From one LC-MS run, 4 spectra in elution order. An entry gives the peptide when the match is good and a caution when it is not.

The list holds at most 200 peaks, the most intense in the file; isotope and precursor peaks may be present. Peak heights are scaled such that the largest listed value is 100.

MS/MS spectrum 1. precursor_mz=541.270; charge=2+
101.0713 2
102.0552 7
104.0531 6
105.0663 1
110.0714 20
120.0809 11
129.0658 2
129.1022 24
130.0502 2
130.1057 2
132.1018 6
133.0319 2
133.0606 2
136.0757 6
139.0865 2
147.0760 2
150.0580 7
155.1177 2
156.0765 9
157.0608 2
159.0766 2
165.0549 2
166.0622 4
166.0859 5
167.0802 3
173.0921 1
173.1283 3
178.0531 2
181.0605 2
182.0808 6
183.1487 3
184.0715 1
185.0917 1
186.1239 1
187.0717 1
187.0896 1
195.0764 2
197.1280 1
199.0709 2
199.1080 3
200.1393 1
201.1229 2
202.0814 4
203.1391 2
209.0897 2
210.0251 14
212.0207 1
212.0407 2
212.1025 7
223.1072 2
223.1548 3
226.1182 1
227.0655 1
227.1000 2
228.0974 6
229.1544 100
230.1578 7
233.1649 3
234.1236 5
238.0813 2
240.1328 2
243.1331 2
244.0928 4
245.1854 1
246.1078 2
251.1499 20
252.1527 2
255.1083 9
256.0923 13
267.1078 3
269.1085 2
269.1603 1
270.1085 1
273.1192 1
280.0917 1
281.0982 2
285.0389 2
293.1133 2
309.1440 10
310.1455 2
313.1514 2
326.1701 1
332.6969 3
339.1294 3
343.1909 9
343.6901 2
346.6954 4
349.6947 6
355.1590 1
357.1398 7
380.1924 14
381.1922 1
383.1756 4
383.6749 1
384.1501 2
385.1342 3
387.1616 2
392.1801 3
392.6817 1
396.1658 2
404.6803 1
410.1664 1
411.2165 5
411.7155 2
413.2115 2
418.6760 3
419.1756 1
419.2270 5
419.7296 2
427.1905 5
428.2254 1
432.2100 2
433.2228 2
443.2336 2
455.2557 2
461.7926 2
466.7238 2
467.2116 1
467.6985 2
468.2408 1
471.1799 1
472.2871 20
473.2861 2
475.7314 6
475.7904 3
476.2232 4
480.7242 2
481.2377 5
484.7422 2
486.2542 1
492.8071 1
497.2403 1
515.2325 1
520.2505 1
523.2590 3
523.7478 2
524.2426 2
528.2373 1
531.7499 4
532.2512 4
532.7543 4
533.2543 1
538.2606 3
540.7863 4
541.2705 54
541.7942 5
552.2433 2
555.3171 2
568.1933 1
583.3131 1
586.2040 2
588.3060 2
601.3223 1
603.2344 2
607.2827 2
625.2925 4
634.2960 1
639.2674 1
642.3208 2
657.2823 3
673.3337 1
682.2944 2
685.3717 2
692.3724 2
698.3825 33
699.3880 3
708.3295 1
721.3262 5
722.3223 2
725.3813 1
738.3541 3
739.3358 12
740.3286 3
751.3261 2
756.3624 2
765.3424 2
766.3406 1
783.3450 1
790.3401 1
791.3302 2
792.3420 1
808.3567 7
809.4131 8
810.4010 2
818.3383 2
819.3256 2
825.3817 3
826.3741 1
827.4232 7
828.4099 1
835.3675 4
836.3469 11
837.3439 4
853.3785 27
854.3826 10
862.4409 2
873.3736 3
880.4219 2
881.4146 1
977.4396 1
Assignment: LHETGSNNPL
Confidence in the match: 90%
Monoisotopic mass: 1080.5200 Da | Intensity explained: 39% | Residues whose order the peaks leave open: L1-H2
Peaks accounted for: 102.0552 imm E, 110.0714 imm H, 132.1018 y1, 223.1548 a2, 228.0974 internal TGS-H2O, 229.1544 y2, 230.1578 y2 isotope, 246.1078 internal TGS, 251.1499 b2, 252.1527 b2 isotope, 313.1514 b6++, 326.1701 y3-NH3, 380.1924 b3, 381.1922 b3 isotope, 418.6760 b8-NH3++, 419.1756 b8-NH3++ isotope, 427.1905 b8++, 481.2377 b4, 520.2505 b5-H2O, 538.2606 b5, 541.2705 parent++, 607.2827 b6-H2O, 625.2925 b6, 721.3262 b7-H2O, 739.3358 b7, 825.3817 a8, 835.3675 b8-H2O, 836.3469 b8-NH3, 837.3439 b8-NH3 isotope, 853.3785 b8, 854.3826 b8 isotope

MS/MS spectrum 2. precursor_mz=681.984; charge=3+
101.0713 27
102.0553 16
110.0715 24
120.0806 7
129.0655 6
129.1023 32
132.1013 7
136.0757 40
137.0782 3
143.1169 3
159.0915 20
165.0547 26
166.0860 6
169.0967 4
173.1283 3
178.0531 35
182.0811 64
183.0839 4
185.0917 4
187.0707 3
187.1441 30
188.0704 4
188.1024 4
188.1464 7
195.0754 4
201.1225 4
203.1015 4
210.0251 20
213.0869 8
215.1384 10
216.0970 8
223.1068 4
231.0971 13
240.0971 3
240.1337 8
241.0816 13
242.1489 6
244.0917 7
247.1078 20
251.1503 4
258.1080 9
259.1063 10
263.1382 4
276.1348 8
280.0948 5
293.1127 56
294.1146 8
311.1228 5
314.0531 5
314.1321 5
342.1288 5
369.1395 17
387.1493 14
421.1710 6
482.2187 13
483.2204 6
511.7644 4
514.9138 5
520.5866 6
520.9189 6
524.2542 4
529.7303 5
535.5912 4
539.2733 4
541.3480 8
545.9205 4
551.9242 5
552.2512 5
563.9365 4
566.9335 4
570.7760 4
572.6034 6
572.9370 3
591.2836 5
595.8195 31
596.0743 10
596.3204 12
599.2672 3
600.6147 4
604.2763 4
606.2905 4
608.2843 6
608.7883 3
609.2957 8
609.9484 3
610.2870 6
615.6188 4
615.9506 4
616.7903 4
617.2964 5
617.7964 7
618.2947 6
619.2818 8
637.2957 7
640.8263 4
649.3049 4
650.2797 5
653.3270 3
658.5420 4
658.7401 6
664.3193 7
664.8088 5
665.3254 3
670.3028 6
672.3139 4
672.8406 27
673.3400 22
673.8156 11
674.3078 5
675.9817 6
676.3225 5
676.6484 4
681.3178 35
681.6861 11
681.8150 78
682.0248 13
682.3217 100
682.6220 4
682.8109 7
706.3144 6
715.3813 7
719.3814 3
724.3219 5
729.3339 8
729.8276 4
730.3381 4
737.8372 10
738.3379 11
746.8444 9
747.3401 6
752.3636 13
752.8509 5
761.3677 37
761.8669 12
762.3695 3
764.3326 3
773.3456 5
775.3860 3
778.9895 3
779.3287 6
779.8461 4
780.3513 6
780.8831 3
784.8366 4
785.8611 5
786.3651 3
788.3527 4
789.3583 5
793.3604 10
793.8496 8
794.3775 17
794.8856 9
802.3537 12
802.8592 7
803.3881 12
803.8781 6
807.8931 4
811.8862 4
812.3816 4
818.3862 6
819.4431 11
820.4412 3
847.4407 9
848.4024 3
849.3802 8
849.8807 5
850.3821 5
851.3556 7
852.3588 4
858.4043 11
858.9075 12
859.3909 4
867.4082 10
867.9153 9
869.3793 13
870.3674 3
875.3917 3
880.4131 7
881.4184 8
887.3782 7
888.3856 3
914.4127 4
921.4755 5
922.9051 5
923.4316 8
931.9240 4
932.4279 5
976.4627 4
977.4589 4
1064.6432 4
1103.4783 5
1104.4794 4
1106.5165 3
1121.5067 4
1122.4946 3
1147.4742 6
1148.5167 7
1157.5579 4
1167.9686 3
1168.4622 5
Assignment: EEQLHSYPHKDQLQEY
Confidence in the match: 99%
Monoisotopic mass: 2042.9334 Da | Intensity explained: 33% | Residues whose order the peaks leave open: E1-Q3, L4-H5, P8-H9, K10-Q12
Peaks accounted for: 101.0713 imm Q, 102.0553 a1, 110.0715 imm H, 136.0757 imm Y, 137.0782 imm Y isotope, 182.0811 y1, 183.0839 y1 isotope, 231.0971 a2, 241.0816 b2-H2O, 293.1127 y2-H2O, 294.1146 y2-H2O isotope, 311.1228 y2, 369.1395 b3-H2O, 387.1493 b3, 421.1710 y3-H2O, 482.2187 b4-H2O, 483.2204 b4-H2O isotope, 552.2512 b9-H2O++, 570.7760 y9-NH3++, 609.2957 a5, 616.7903 b10-NH3++, 617.2964 b10-NH3++ isotope, 617.7964 b10-NH3++ 2nd isotope, 618.2947 b10-NH3++ 3rd isotope, 619.2818 b5-H2O, 637.2957 b5, 673.8156 b11-H2O++, 674.3078 b11-NH3++, 675.9817 parent-H2O+++, 676.3225 parent-H2O+++ isotope, 706.3144 b6-H2O, 719.3814 internal PHKDQL, 724.3219 b6, 737.8372 b12-H2O++, 738.3379 b12-NH3++, 746.8444 b12++, 747.3401 b12++ isotope, 764.3326 y12-NH3++, 794.3775 b13-H2O++, 794.8856 b13-H2O++ isotope, 803.3881 b13++, 858.4043 b14-H2O++, 858.9075 b14-H2O++ isotope, 859.3909 a7, 867.4082 b14++, 867.9153 b14++ isotope, 869.3793 b7-H2O, 870.3674 b7-NH3, 887.3782 b7, 888.3856 b7 isotope, 923.4316 y7, 931.9240 b15++, 932.4279 b15++ isotope, 1103.4783 b9-H2O, 1104.4794 b9-H2O isotope, 1121.5067 b9, 1157.5579 y9

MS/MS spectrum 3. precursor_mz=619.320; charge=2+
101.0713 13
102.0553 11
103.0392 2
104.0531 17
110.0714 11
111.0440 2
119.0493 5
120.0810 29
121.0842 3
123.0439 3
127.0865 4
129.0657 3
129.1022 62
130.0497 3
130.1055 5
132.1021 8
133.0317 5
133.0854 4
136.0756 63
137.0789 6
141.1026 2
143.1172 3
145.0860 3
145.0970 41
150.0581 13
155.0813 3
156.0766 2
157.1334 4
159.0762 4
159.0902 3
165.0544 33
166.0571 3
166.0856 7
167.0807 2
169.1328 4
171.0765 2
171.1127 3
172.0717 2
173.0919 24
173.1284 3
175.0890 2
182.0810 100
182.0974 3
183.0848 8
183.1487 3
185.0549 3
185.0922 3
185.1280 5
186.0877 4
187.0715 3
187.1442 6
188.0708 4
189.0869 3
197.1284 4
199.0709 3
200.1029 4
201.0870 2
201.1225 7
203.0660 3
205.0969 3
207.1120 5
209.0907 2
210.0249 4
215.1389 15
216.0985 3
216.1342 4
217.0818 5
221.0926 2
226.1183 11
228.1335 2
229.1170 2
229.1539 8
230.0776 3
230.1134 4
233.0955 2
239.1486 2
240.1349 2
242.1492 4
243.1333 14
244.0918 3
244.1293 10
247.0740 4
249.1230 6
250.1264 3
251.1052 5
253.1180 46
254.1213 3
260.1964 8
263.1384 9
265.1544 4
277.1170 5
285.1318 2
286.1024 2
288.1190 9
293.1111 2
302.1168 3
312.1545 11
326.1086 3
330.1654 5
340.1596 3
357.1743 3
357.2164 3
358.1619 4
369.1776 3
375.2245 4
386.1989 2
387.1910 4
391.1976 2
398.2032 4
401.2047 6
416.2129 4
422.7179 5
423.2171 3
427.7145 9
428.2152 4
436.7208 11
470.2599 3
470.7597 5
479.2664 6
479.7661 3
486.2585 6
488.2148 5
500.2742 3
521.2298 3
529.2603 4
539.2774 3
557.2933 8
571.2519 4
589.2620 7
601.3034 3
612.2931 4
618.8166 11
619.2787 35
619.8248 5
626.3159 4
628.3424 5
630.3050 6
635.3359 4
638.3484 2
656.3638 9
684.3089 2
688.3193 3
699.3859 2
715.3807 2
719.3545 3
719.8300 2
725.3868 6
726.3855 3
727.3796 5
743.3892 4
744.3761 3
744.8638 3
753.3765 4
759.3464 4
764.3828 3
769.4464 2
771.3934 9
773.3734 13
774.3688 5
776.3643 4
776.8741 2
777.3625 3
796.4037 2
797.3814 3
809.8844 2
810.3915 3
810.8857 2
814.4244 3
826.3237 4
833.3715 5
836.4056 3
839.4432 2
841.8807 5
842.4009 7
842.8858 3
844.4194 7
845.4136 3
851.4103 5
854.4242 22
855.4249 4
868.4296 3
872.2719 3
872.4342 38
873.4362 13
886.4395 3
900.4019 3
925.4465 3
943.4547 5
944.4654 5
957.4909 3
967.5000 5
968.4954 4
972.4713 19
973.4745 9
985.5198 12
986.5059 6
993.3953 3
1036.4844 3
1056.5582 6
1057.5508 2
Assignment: IEDKAVDTLAY
Confidence in the match: 99%
Monoisotopic mass: 1236.6238 Da | Intensity explained: 33% | Residues whose order the peaks leave open: I1-E2
Peaks accounted for: 102.0553 imm E, 136.0756 imm Y, 137.0789 imm Y isotope, 182.0810 y1, 183.0848 y1 isotope, 215.1389 a2, 243.1333 b2, 253.1180 y2, 254.1213 y2 isotope, 330.1654 a3, 358.1619 b3, 386.1989 b7++, 401.2047 internal DTLA, 427.7145 b8-H2O++, 428.2152 b8-H2O++ isotope, 436.7208 b8++, 486.2585 b4, 539.2774 b5-H2O, 557.2933 b5, 638.3484 b6-H2O, 656.3638 b6, 743.3892 a7, 753.3765 b7-H2O, 771.3934 b7, 854.4242 b8-H2O, 855.4249 b8-H2O isotope, 872.4342 b8, 873.4362 b8 isotope, 967.5000 b9-H2O, 968.4954 b9-H2O isotope, 985.5198 b9, 1056.5582 b10

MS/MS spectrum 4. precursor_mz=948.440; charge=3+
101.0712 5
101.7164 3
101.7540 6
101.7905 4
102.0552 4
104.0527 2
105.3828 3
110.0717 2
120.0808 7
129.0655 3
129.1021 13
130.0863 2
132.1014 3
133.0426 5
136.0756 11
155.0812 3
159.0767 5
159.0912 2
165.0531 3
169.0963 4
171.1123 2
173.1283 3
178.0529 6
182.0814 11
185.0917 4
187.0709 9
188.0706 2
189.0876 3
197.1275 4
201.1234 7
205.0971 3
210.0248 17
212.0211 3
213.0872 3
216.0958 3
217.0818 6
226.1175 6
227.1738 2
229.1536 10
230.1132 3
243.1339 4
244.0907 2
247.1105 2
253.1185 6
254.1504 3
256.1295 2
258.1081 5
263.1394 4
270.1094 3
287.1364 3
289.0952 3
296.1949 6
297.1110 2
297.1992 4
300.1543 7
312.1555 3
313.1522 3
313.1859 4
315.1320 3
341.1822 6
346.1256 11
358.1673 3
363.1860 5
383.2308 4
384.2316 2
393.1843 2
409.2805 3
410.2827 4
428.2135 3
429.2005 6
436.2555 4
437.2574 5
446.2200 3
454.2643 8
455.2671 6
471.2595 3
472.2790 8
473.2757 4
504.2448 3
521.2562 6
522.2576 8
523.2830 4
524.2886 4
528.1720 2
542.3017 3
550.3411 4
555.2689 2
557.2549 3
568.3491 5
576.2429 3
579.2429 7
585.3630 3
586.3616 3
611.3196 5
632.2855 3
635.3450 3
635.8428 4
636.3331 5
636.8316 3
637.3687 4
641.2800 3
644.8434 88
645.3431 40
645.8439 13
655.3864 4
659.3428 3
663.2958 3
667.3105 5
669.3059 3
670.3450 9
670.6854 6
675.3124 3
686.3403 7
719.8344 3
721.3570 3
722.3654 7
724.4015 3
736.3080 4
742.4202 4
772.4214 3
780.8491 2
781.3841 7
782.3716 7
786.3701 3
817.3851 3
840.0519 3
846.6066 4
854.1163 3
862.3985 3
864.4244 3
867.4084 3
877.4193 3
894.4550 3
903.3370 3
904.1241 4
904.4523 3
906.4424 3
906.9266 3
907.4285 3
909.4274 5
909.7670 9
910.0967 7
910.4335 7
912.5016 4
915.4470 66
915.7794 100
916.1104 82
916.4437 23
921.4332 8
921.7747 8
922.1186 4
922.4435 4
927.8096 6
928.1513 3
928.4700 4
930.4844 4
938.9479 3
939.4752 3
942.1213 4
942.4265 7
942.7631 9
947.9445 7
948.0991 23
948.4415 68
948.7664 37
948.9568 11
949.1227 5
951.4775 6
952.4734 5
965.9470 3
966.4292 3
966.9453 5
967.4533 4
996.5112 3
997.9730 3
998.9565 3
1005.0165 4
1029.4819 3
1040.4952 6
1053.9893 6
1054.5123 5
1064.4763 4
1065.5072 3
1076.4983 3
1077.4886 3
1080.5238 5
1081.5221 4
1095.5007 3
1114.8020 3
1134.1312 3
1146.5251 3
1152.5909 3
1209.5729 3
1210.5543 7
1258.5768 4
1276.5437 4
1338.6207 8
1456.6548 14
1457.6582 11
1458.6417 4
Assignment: no peptide assigned

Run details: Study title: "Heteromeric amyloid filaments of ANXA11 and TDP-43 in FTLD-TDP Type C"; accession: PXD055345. Material from Homo sapiens was analysed. Enzyme: chymotrypsin. Note that the data were acquired on Q Exactive Plus with HCD fragmentation.